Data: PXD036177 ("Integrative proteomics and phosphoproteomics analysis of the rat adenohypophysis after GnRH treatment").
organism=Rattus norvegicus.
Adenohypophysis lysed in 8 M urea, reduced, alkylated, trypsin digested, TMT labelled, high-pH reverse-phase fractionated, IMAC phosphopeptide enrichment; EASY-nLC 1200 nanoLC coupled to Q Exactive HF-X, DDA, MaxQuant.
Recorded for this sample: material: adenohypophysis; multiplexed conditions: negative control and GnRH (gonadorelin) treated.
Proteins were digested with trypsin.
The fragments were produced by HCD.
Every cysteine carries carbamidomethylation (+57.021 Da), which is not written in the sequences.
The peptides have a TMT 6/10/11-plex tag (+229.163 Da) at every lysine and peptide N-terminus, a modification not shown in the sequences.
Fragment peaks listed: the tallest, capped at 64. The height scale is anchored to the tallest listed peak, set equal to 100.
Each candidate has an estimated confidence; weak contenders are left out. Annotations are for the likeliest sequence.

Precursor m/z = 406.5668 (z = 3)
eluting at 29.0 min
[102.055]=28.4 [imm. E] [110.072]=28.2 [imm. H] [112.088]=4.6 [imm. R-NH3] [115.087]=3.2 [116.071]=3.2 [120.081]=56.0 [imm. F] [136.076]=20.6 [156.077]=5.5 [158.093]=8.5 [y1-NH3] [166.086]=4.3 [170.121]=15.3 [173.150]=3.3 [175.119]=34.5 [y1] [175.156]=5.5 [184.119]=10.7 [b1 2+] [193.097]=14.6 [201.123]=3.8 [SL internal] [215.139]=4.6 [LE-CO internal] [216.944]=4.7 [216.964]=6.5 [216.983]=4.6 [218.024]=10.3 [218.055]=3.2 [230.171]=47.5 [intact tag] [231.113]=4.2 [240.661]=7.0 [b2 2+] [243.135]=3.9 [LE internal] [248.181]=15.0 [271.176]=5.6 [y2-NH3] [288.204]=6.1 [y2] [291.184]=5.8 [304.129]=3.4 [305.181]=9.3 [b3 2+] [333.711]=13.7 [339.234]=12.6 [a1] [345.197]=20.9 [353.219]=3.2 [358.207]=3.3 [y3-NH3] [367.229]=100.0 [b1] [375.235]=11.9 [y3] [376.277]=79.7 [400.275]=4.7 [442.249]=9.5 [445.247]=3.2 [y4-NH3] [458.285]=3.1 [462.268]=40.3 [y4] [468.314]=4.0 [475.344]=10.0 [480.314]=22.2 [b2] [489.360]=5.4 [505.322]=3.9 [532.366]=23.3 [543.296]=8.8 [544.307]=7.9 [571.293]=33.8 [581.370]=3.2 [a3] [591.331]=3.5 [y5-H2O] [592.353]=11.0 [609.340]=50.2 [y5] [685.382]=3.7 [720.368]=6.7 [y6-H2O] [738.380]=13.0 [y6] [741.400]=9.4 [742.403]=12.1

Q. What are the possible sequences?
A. HLEFSSLR (prob. 99%)

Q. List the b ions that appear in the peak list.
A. b1, b2 and b3.